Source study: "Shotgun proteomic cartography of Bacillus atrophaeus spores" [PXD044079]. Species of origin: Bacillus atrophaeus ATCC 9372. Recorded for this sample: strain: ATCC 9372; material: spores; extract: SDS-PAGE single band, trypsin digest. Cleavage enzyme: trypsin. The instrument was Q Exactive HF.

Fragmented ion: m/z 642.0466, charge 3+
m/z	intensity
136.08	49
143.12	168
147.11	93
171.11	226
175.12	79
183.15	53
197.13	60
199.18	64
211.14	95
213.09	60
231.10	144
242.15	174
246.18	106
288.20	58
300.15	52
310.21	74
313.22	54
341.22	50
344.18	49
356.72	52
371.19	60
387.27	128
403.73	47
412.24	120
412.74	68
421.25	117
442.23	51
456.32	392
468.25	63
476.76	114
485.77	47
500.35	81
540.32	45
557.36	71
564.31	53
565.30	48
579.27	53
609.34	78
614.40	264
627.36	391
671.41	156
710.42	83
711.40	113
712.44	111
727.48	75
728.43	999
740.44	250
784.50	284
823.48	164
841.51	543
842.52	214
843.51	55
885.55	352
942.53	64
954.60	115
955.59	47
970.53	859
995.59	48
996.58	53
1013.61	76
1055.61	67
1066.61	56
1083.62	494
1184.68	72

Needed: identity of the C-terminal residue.
Lysine, K.

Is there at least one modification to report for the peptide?
No modifications to list.

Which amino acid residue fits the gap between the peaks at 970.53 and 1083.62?
Gap: 113.09 | Match: leucine or isoleucine (L/I) | Residue mass: 113.08

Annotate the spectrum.
147.11 is y1 +K; 246.18 is y2 +V; 456.32 is y4 +PI; 557.36 is y5 +T; 671.41 is y6 +N; 728.43 is y7 +G; 841.51 is y8 +I; 954.60 is y9 +L; 1184.68 is y11 +TE; 540.32 is b5; 627.36 is b6 +S; 740.44 is b7 +I; 421.25 is b8++ +T; 970.53 is b9 +E; 485.77 is b9++; 1083.62 is b10 +L; 710.42 is y7-H2O; 711.40 is y7-NH3; 1066.61 is y10-NH3; 609.34 is b6-H2O; 823.48 is b8-H2O; 412.24 is b8-H2O++; 412.74 is b8-NH3++; 476.76 is b9-H2O++; 712.44 is a7; 1055.61 is a10; 183.15 is internal PI-CO; 211.14 is internal PI; 213.09 is internal TE-H2O; 231.10 is internal TE; 310.21 is internal PIV; 344.18 is internal ITE

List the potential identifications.
VRVANSITELIGNTPIVK 99%
Another precursor seems to contribute: VAAVEAEGDAQTGINIVLR, 3+, precursor 642.68. Ions: 171.11 is b2; 175.12 is y1; 242.15 is b3; 288.20 is y2; 341.22 is b4; 387.27 is y3; 500.35 is y4; 614.40 is y5; 727.48 is y6; 784.50 is y7; 885.55 is y8; 1013.61 is y9